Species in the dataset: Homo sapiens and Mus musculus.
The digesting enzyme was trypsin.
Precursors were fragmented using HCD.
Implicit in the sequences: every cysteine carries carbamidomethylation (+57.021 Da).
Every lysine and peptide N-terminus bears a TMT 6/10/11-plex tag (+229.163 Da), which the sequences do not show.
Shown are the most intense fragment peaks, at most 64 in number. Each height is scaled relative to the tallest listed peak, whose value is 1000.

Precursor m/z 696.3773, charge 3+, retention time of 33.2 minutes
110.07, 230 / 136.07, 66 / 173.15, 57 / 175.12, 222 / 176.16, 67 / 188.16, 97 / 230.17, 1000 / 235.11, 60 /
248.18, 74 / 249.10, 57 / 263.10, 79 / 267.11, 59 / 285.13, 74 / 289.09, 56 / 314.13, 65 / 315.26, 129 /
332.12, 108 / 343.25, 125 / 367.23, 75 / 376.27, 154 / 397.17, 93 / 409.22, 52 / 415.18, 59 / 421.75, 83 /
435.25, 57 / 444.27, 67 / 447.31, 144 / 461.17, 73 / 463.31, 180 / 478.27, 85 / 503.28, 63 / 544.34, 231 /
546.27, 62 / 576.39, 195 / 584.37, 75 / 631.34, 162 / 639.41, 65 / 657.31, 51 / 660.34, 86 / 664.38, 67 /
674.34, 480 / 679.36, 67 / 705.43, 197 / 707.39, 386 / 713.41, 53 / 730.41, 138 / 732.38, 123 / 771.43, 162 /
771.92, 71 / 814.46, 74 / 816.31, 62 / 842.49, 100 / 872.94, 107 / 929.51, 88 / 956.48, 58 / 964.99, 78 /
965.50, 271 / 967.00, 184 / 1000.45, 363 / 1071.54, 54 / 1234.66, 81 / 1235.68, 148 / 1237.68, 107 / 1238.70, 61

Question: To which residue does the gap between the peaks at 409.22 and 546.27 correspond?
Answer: Gap of 137.05 observed, consistent with residue mass 137.06 for histidine (H).

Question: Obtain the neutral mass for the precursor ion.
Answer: Result 2086.110 Da; calc: (m/z − 1.00728) × 3.

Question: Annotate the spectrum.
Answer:
230.17,cleaved tag
674.34,y5+
707.39,b8++
1000.45,y8+
544.34,b5++
110.07,H immonium
175.12,y1+
631.34,b3+
771.43,b9++
730.41,b4+
315.26,a1+
343.25,b1+
872.94,y12++
679.36,y9++
503.28,b2+
546.27,y4+
409.22,y3+
657.31,y5-NH3+

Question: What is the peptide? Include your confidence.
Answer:
- ICQVKPNDQHFSR [confident, 99%]

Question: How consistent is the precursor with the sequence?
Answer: A theoretical m/z of 696.3789 puts the error at -2.3 ppm.

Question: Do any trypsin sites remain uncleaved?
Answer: No, none.